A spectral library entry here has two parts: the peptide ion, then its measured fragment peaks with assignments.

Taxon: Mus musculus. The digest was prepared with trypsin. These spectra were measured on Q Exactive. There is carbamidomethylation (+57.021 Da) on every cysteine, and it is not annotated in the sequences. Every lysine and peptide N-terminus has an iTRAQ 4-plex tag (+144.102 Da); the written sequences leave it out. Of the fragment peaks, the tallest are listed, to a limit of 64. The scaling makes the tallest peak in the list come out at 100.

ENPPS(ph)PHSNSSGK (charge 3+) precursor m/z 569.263
	110.072 | 56.3 imm(H)
	112.087 | 6.5
	139.087 | 11.2
	145.109 | 11.6 tag ion
	158.093 | 7.6
	166.061 | 7.0
	167.082 | 11.4
	175.119 | 17.1
	179.093 | 7.8
	198.107 | 7.6
	207.124 | 6.9
	226.119 | 7.8
	235.119 | 20.4
	246.157 | 7.3 a1
	264.134 | 11.1
	274.152 | 12.0 b1
	291.215 | 10.8 y1
	304.140 | 16.0
	310.690 | 6.1
	319.204 | 28.0
	331.167 | 23.9
	348.236 | 16.4 y2
	359.199 | 15.2
	360.694 | 45.0
	367.713 | 54.8
	374.691 | 15.7
	379.693 | 31.8
	385.215 | 12.2
	388.195 | 30.1 b2
	393.728 | 56.9
	402.242 | 68.6
	407.726 | 13.6
	416.239 | 30.1
	429.224 | 8.1
	430.721 | 7.0 y7^2
	435.269 | 16.6 y3
	436.215 | 27.9
	443.221 | 6.4 b7-98^2
	482.734 | 6.8
	485.248 | 10.9 b3
	486.585 | 15.6
	491.930 | 12.8
	492.260 | 63.5
	497.602 | 5.8
	497.935 | 100.0
	504.753 | 5.8
	513.758 | 10.9 y9-98^2
	522.301 | 17.4 y4
	528.338 | 20.8
	528.795 | 7.0
	547.246 | 6.7
	564.273 | 22.1
	610.811 | 6.0 y11-98^2
	636.344 | 17.6 y5
	637.401 | 5.9
	643.315 | 5.6
	644.298 | 5.9
	651.323 | 13.2 b5-98
	661.326 | 97.7
	706.354 | 5.9 y6-17
	723.376 | 36.4 y6
	734.418 | 23.0
	758.379 | 36.7
	827.399 | 6.3
Confidence in the match: confident

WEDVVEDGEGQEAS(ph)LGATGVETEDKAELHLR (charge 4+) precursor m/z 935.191
	101.071 | 11.5 imm(Q)
	102.055 | 29.5 imm(E)
	110.072 | 9.3 imm(H)
	129.066 | 9.5 internal GA
	141.066 | 5.6
	145.108 | 9.6 tag ion
	145.114 | 5.9
	155.118 | 6.0
	169.061 | 13.0 internal GE-18
	175.119 | 29.5 y1
	183.077 | 5.3
	183.113 | 5.9
	186.088 | 19.4 internal GQ
	187.072 | 20.5 internal GE
	226.156 | 7.1
	227.066 | 7.9 internal ED-18
	240.134 | 9.5
	241.082 | 9.8
	244.093 | 6.4 internal GEG
	245.076 | 6.7 internal ED
	252.098 | 6.4
	258.109 | 7.8 internal QE
	269.124 | 7.5
	270.109 | 9.1
	284.088 | 7.9 internal EDG-18
	288.203 | 9.1 y2
	297.119 | 8.8 internal EGQ-18
	298.104 | 7.8
	302.099 | 14.3 internal EDG
	315.130 | 11.8 internal EGQ
	331.189 | 14.5 b1
	337.187 | 13.7
	367.125 | 5.4
	422.203 | 6.9
	425.263 | 12.1 y3
	460.231 | 9.7 b2
	505.816 | 26.9 y7^2
	538.346 | 20.4 y4
	575.259 | 95.1 b3
	646.329 | 8.2 a4
	667.386 | 6.7 y5
	674.327 | 100.0 b4
	678.373 | 16.2 y10^2
	733.891 | 5.8 y11-18^2
	738.427 | 11.1 y6
	742.894 | 13.6 y11^2
	773.396 | 61.1 b5
	820.939 | 26.4 y13^2
	871.463 | 27.1 y14^2
	902.438 | 26.1 b6
	906.984 | 16.4 y15^2
	926.490 | 7.6 y16-18^2
	992.037 | 6.9 y17^2
	1010.622 | 26.1 y7
	1017.460 | 17.8 b7
	1026.547 | 12.7 y18-98^2
	1062.066 | 10.7 y19-98^2
	1062.567 | 15.5 y19-98^2 M+1
	1074.490 | 10.2 b8
	1125.653 | 10.1 y8
	1203.522 | 8.4 b9
	1355.740 | 9.6 y10
	1484.781 | 10.9 y11
	1640.877 | 6.1 y13
Confidence in the match: confident

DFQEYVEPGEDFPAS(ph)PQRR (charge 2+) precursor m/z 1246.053
	112.087 | 8.4 imm(R-17)
	175.119 | 44.7 y1
	188.151 | 6.6
	260.136 | 29.0 b1
	276.135 | 7.5 internal FQ
	407.206 | 9.1 b2
	469.382 | 5.4
	470.757 | 6.9
	507.267 | 18.0 a3
	535.264 | 61.3 b3
	539.305 | 9.5 y4-17
	556.332 | 26.4 y4
	636.311 | 16.3 a4
	646.297 | 5.6 b4-18
	647.290 | 6.8
	664.306 | 100.0 b4
	669.830 | 6.7 y12-98^2
	751.412 | 5.8
	766.396 | 6.7
	776.414 | 7.9
	784.409 | 20.0
	793.442 | 6.3 y7-98
	799.376 | 17.3 a5
	802.420 | 6.4
	827.370 | 78.3 b5
	898.487 | 23.1
	923.488 | 16.7
	926.439 | 34.0 b6
	940.512 | 36.3 y8-98
	994.464 | 6.5
	1055.474 | 25.6 b7
	1064.663 | 6.6
	1067.496 | 9.5 y18-98^2
	1068.001 | 17.2 y18-98^2 M+1
	1197.068 | 18.0 p-98^2
	1197.571 | 29.9 p-98^2 M+1
	1296.631 | 16.2
	1321.629 | 7.8
	1322.634 | 8.6
	1338.652 | 18.3 y12-98
	1712.798 | 6.5
Confidence in the match: confident

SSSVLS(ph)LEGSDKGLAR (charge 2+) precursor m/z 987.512
	145.109 | 27.6 tag ion
	145.114 | 8.8
	175.119 | 26.0 y1
	200.103 | 4.2
	204.146 | 12.3 a1
	232.140 | 23.1 b1
	239.162 | 4.5
	246.156 | 8.7 y2
	291.179 | 2.9 a2
	291.214 | 10.9
	307.115 | 3.8
	319.173 | 10.8 b2
	370.183 | 8.3
	376.195 | 11.9
	378.210 | 13.7 a3
	388.195 | 58.1 b3-18
	406.206 | 69.7 b3
	416.262 | 4.5 y4
	418.242 | 4.1
	459.269 | 11.4
	460.253 | 4.8
	469.253 | 3.0
	475.281 | 7.1
	477.279 | 36.0 a4
	487.264 | 63.8 b4-18
	493.290 | 4.2
	505.274 | 42.3 b4
	532.357 | 3.3
	533.247 | 4.7
	589.791 | 4.0
	600.348 | 3.9 b5-18
	618.359 | 17.7 b5
	628.425 | 2.9
	671.433 | 8.7 y5-17
	686.391 | 4.2 y12-98^2
	687.380 | 20.9 b6-98
	688.458 | 100.0 y5
	696.346 | 10.0
	701.339 | 14.1
	710.344 | 30.3
	728.354 | 2.8
	772.469 | 11.2
	800.465 | 4.8 b7-98
	803.481 | 3.5 y6
	887.508 | 3.5
	920.510 | 7.9
	929.515 | 21.5
	938.523 | 59.1 p-98^2
	947.535 | 48.0 y8
	1058.568 | 4.7 y9-18
	1065.491 | 3.2
	1076.581 | 18.6 y9
	1086.561 | 3.0
	1188.580 | 4.7 b11-98
	1189.678 | 5.3
	1190.665 | 3.0
	1258.687 | 26.8 y11-98
	1371.773 | 48.8 y12-98
	1470.831 | 12.6 y13-98
	1557.858 | 8.3
	1583.770 | 3.2
	1644.891 | 11.6 y15-98
	1713.915 | 4.0
	1731.937 | 30.5
Confidence in the match: confident

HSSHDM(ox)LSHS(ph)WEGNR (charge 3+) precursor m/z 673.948
	104.111 | 9.0
	110.072 | 100.0 imm(H)
	112.087 | 17.4 imm(R-17)
	145.109 | 34.9 tag ion
	145.114 | 12.0
	158.092 | 9.5 y1-17
	159.088 | 14.1
	175.119 | 59.7 y1
	179.065 | 21.5
	179.093 | 12.5
	182.072 | 5.3
	197.103 | 9.0 internal SH-28
	207.088 | 16.6 internal SH-18
	225.098 | 36.4 internal SH
	226.119 | 7.9
	232.143 | 5.2
	245.113 | 9.9
	253.093 | 14.6 internal HD
	272.135 | 5.1 y2-17
	272.172 | 31.3
	276.109 | 8.6
	283.152 | 17.2
	287.148 | 4.9
	291.215 | 13.2
	294.120 | 9.7 internal SSH-18
	301.199 | 4.6
	312.130 | 12.6 internal SSH
	329.157 | 5.1 y3-17
	346.184 | 37.2 y3
	354.663 | 73.3 b5^2
	396.182 | 28.6
	427.158 | 11.0 internal SSHD
	428.181 | 27.4 b6^2
	434.198 | 15.7 y7-98^2
	438.222 | 8.3 b3-18
	475.226 | 17.6 y4
	532.863 | 4.7
	564.218 | 8.6
	565.297 | 10.2
	603.312 | 35.3
	616.313 | 10.1
	620.288 | 9.1
	624.812 | 8.7
	625.322 | 19.7
	641.020 | 4.5
	661.306 | 38.1 y5
	708.319 | 20.2 b5
	730.327 | 50.3 y6-98
	745.332 | 4.6
	748.335 | 8.8
	788.848 | 5.0 b12-98^2
	789.346 | 7.6 b12-98^2 M+1
	791.356 | 12.8 b6-64
	847.440 | 8.3
	848.867 | 9.2
	855.356 | 4.9 b6
	857.879 | 11.6
	862.452 | 17.9
	867.383 | 35.7 y7-98
	954.419 | 38.9 y8-98
	963.490 | 4.5
	1067.498 | 8.6 y9-98
	1150.532 | 9.5
	1265.565 | 4.9
Confidence in the match: confident

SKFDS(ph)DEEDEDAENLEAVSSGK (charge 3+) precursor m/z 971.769
	102.055 | 11.2 imm(E)
	110.072 | 10.1
	129.052 | 3.1
	130.050 | 3.0
	145.110 | 24.1 tag ion
	175.119 | 7.7
	187.072 | 3.2 internal DA
	200.140 | 7.6 internal NL-28
	201.087 | 11.1 internal AE
	227.067 | 3.1 internal DE-18
	228.134 | 9.6 internal NL
	228.183 | 8.0
	239.162 | 12.4
	243.133 | 3.2 internal LE
	244.093 | 4.0 internal EN
	245.077 | 13.2 internal DE
	291.215 | 27.5 y1
	298.103 | 3.0
	348.236 | 42.1 y2
	357.177 | 3.3 internal ENL
	360.104 | 3.2 internal DED
	383.721 | 23.1 b4^2
	418.231 | 3.7 b5-98^2
	428.215 | 7.9 internal AENL
	435.268 | 47.9 y3
	475.745 | 60.7 b6-98^2
	504.294 | 3.1 y4-18
	504.338 | 10.2 b2
	520.297 | 3.3
	522.300 | 100.0 y4
	526.268 | 4.2
	533.125 | 4.1
	540.266 | 16.6 b7-98^2
	550.150 | 4.3
	590.789 | 3.5
	604.787 | 15.3 b8-98^2
	621.368 | 37.9 y5
	651.406 | 8.5 b3
	653.296 | 14.1
	662.301 | 68.6 b9-98^2
	692.407 | 52.6 y6
	711.288 | 3.4 b9^2
	711.791 | 7.2
	726.823 | 19.9 b10-98^2
	766.436 | 25.7 b4
	775.330 | 16.5
	784.335 | 74.9 b11-98^2
	793.844 | 3.3
	803.438 | 12.4 y7-18
	819.855 | 21.7 b12-98^2
	821.449 | 26.3 y7
	833.320 | 10.6 b11^2
	835.456 | 3.9 b5-98
	884.375 | 11.9 b13-98^2
	918.888 | 3.0
	932.386 | 3.8
	932.887 | 10.9
	934.531 | 13.2 y8
	941.390 | 7.7 b14-98^2
	941.895 | 11.3 b14-98^2 M+1
	950.482 | 22.8 b6-98
	1079.516 | 3.2 b7-98
	1208.566 | 3.5 b8-98
	1323.579 | 3.9
Confidence in the match: confident